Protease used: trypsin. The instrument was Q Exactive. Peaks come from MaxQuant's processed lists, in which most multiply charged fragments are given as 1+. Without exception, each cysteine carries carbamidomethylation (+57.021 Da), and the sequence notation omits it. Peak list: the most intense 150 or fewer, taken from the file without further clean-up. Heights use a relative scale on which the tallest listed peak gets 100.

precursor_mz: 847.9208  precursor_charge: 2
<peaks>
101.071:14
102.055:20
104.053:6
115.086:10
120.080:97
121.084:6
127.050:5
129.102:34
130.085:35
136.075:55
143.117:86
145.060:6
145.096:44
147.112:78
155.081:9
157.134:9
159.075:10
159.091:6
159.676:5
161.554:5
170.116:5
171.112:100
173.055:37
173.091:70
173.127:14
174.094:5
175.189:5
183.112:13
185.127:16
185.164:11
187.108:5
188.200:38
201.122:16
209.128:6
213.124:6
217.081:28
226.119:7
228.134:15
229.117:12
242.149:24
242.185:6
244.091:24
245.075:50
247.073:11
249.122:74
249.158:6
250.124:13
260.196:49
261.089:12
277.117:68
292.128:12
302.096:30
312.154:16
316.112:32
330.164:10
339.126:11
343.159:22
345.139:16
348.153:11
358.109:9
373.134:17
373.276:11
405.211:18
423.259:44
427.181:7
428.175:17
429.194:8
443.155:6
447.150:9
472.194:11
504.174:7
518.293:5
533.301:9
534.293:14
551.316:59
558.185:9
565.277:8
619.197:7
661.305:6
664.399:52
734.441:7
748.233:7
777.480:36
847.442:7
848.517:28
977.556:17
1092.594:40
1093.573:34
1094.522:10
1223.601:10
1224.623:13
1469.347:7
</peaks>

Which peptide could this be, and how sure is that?
VAGDEMDEAIIQYIK - confident

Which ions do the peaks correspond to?
  147.112 y1
  260.196 y2
  423.259 y3
  551.316 y4
  664.399 y5
  777.480 y6
  977.556 y8
  1092.594 y9
  171.112 b2
  228.134 b3
  343.159 b4
  129.102 y1-18
  130.085 y1-17
  242.185 y2-18
  534.293 y4-17
  143.117 a2
  244.091 internal-AGD
  302.096 internal-GDE
  316.112 internal-DEA
  373.134 internal-AGDE
  405.211 internal-IQY
  429.194 internal-DEAI
  447.150 internal-MDEA
  518.293 internal-IIQY
  101.071 immonium Q
  102.055 immonium E
  104.053 immonium M
  136.075 immonium Y